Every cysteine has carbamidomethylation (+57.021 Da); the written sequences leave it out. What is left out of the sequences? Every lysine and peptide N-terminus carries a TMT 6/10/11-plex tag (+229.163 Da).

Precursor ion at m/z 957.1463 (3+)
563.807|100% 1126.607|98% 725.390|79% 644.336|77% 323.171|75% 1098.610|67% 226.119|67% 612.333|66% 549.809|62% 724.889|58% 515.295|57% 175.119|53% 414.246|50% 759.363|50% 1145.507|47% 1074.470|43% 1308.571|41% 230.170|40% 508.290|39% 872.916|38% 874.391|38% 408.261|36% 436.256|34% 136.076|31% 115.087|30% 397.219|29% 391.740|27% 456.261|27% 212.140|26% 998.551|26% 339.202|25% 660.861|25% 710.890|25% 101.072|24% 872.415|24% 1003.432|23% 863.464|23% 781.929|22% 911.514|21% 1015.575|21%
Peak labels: {"y_1 +R": 175.119, "y_4 +PAA": 414.246, "y_5 +T": 515.295, "y_6 +E": 644.336, "y_7 +D": 759.363, "y_8 +D": 874.391, "y_9 +E": 1003.432, "y_10 +A": 1074.470, "y_11 +A": 1145.507, "y_12 +Y": 1308.571, "y_16++": 872.415, "b_5++": 391.740, "b_6 +E": 911.514, "b_6++": 456.261, "b_7 +S": 998.551, "b_8 +Q": 1126.607, "b_8++": 563.807, "b_9++ +P": 612.333, "b_10++ +P": 660.861, "b_11++ +Q": 724.889, "y_4-NH3": 397.219, "a_8": 1098.610, "int. QP": 226.119, "int. QPP": 323.171, "int. PQL": 339.202, "int. PPQL": 436.256, "immonium Q": 101.072, "immonium Y": 136.076, "cleaved tag": 230.170, "b_11++ isotope": 725.390, "y_16++ isotope": 872.916}
Candidate peptides: {"IRGPEESQPPQLYAAEDDETPAAR": "99%"}
Modified residues: only the fixed ones
Intensity explained: 84%
Bonds covered: 17 of 23
Protein's organism: Mus musculus

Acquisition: Organism of origin: Mus musculus. The sample: strain: C57BL/6 background; material: tibialis anterior muscle; health: mixed: healthy and Duchenne muscular dystrophy models; multiplexed genotypes: wild type, mdx, mdx52 (3 mice each); fraction: IEF fraction 24. The proteins had been digested by trypsin. The fragmentation method was HCD, and the measurements were made on Q Exactive.